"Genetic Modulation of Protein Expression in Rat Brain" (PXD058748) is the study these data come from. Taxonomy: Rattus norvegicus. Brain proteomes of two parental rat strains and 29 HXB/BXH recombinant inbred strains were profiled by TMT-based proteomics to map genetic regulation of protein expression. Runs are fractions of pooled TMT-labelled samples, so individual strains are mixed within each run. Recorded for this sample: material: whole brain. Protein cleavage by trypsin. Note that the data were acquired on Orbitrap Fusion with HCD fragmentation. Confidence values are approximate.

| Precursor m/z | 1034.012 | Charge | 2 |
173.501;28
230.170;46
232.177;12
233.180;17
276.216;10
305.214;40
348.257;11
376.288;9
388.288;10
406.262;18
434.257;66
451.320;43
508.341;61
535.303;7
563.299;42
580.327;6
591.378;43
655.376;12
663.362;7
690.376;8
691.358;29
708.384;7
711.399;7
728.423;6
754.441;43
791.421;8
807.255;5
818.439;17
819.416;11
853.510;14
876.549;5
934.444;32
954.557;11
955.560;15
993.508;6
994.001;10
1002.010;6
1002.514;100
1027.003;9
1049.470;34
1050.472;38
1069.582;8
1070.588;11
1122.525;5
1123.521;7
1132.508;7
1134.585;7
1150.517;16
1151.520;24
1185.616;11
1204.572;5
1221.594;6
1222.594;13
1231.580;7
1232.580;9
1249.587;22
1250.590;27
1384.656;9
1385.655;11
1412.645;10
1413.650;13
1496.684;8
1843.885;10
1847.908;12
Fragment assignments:
y1 451.320
y2 508.341
y3 655.376
y4 818.439
b1 434.257
b2 563.299
b3 691.358
b4 819.416
b5 934.444
b6 1049.470
b7 1150.517
b8 1249.587
b9 1412.645
y3-CH4SO 591.378
y4-CH4SO 754.441
y5-CH4SO 853.510
y6-CH4SO 954.557
y7-CH4SO 1069.582
b7-H2O 1132.508
b8-H2O 1231.580
a1 406.262
a2 535.303
a3 663.362
a4 791.421
a7 1122.525
a8 1221.594
a9 1384.656
parent-CH4SO 2+ 1002.010
tag ion 305.214
b6 M+1 1050.472
y7-CH4SO M+1 1070.588
a7 M+1 1123.521
b8-H2O M+1 1232.580
b8 M+1 1250.590
a9 M+1 1385.655
b9 M+1 1413.650
Possible sequences:
1. [+304.2071]-EEQQDDTVYM[+15.9949]GK[+304.2071] (0.99)
Modified residues: a TMTpro tag on the N-terminus, oxidation on M10 and a TMTpro tag on K12
Molecular formula: C75[13C]14H141N17[15N]4O32S
Explained intensity: 64%
Cleavages seen: 11 of 11
Order not fixed by the main ion series: none